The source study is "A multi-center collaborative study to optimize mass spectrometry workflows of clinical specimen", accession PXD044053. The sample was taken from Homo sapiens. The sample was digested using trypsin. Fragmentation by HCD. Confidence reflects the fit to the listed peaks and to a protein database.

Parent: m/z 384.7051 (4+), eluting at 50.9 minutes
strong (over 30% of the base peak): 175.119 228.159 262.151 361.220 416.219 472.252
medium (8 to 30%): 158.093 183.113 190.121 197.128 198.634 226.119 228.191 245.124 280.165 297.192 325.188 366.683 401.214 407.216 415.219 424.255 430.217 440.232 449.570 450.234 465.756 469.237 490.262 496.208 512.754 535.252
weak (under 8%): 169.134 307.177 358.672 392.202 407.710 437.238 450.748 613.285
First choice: VPQVSTPTLVEVSR, carrying an aluminium ion in place of three protons (+23.958 Da) at an undetermined site (0.90)
Measured neutral mass: 1534.791 Da
Fragment ions: {"y2": 262.151, "y3": 361.220, "y1": 175.119, "b3": 325.188, "int(PQ)": 226.119, "a3": 297.192, "b4": 424.255, "y2-NH3": 245.124, "y1-NH3": 158.093, "b2": 197.128, "y4-H2O": 496.208, "y5": 613.285, "b3-H2O": 307.177, "a2": 169.134}